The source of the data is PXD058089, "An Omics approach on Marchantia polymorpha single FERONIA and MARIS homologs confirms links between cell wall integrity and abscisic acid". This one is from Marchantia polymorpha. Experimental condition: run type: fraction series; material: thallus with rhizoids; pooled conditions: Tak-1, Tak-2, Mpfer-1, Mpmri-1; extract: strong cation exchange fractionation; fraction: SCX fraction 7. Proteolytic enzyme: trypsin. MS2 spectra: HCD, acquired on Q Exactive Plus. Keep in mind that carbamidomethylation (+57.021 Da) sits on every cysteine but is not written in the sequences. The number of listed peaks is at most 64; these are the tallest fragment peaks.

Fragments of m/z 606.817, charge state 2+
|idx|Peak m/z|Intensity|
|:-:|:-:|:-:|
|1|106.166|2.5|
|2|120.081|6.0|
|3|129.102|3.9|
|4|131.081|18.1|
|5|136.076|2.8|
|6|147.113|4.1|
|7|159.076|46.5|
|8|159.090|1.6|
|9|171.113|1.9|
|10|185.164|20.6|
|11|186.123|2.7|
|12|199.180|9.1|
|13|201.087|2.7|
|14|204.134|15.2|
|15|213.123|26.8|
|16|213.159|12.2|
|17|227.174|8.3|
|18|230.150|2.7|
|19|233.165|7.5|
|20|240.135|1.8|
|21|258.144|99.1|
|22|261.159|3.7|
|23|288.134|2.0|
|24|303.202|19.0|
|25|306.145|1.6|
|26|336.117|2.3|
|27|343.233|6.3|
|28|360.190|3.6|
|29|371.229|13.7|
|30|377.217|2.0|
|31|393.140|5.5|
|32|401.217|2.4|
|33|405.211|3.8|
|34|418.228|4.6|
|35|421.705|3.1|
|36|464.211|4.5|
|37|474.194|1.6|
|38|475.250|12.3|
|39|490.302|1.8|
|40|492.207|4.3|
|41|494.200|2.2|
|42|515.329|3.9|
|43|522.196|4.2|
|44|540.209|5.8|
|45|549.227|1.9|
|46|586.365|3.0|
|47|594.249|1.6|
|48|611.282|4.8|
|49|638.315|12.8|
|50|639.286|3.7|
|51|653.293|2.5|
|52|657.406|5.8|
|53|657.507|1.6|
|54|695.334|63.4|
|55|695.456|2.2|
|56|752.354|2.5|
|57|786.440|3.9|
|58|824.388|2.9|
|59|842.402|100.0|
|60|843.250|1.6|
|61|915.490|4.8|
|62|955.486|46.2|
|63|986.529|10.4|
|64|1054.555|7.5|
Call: SAVIFGYGDVGK - 99%
Modified residues: none | Calculated mass: 1211.6186 Da | Share of listed intensity explained: 79% | Protein's organism: Marchantia polymorpha | Residues whose order the peaks leave open: S1-A2
Marked peaks:
- 147.113: y1
- 204.134: y2
- 303.202: y3
- 418.228: y4
- 475.250: y5
- 638.315: y6
- 695.334: y7
- 842.402: y8
- 421.705: y8++
- 955.486: y9
- 1054.555: y10
- 159.076: b2
- 258.144: b3
- 371.229: b4
- 129.102: y1-H2O
- 186.123: y2-H2O
- 824.388: y8-H2O
- 240.135: b3-H2O
- 131.081: a2
- 230.150: a3
- 343.233: a4
- 171.113: int AV
- 185.164: int VI-CO
- 213.159: int VI
- 233.165: int IF-CO
- 261.159: int IF
- 336.117: int YGD
- 393.140: int GYGD
- 120.081: imm. F
- 136.076: imm. Y
Looks chimeric with: LLAEEAAGIVAR [z=2] - b2 227.174, y5 515.329, y6 586.365, y7 657.406, y8 786.440, y9 915.490, y10 986.529